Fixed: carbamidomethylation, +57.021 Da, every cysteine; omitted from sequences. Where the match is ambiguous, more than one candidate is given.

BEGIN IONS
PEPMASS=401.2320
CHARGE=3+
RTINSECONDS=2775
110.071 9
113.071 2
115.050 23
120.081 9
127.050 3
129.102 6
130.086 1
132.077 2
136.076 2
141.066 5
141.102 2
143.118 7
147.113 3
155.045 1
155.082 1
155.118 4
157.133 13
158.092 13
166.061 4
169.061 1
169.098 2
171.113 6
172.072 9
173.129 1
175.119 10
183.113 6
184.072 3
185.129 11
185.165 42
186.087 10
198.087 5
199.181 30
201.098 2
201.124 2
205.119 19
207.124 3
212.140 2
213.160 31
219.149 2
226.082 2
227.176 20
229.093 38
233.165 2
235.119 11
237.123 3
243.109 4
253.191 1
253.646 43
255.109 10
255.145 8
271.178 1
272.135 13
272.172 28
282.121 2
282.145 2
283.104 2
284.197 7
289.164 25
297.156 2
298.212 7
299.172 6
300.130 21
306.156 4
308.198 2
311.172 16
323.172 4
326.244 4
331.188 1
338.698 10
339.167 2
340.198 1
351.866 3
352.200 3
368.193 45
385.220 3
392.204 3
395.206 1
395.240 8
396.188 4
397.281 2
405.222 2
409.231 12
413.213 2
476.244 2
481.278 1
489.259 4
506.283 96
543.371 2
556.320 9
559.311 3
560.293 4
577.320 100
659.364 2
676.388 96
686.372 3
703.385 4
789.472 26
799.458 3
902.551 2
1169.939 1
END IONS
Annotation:
* 175.119 = y1+ +R
* 272.172 = y2+ +P
* 409.231 = y3+ +H
* 205.119 = y3++
* 506.283 = y4+ +P
* 253.646 = y4++
* 577.320 = y5+ +A
* 289.164 = y5++
* 676.388 = y6+ +V
* 338.698 = y6++
* 789.472 = y7+ +I
* 395.240 = y7++
* 902.551 = y8+ +I
* 115.050 = b2+ +GG
* 229.093 = b3+ +N
* 300.130 = b4+ +A
* 413.213 = b5+ +I
* 158.092 = y1-NH3+
* 255.145 = y2-NH3+
* 392.204 = y3-NH3+
* 489.259 = y4-NH3+
* 560.293 = y5-NH3+
* 659.364 = y6-NH3+
* 282.121 = b4-H2O+
* 283.104 = b4-NH3+
* 395.206 = b5-H2O+
* 396.188 = b5-NH3+
* 201.098 = a3+
* 272.135 = a4+
* 385.220 = a5+
* 141.102 = int. AP-CO
* 143.118 = int. VA-CO
* 157.133 = int. AI-CO
* 169.098 = int. AP
* 171.113 = int. VA
* 172.072 = int. GN
* 185.129 = int. AI
* 185.165 = int. IV-CO
* 186.087 = int. NA
* 199.181 = int. II-CO
* 207.124 = int. PH-CO
* 213.160 = int. IV
* 227.176 = int. II
* 235.119 = int. PH
* 243.109 = int. GNA
* 284.197 = int. IVA
* 298.212 = int. AII
* 299.172 = int. NAI
* 306.156 = int. APH
* 326.244 = int. IIV
* 397.281 = int. AIIV
* 405.222 = int. VAPH
* 110.071 = H immonium
Shortlist:
  GGNAIIVAPHPR	secure
Calculated monoisotopic mass: 1200.6727 Da
Measured neutral mass: 1200.674 Da

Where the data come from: Proteins were digested with trypsin. Mass spectrometer Orbitrap Exploris 480, fragmentation HCD.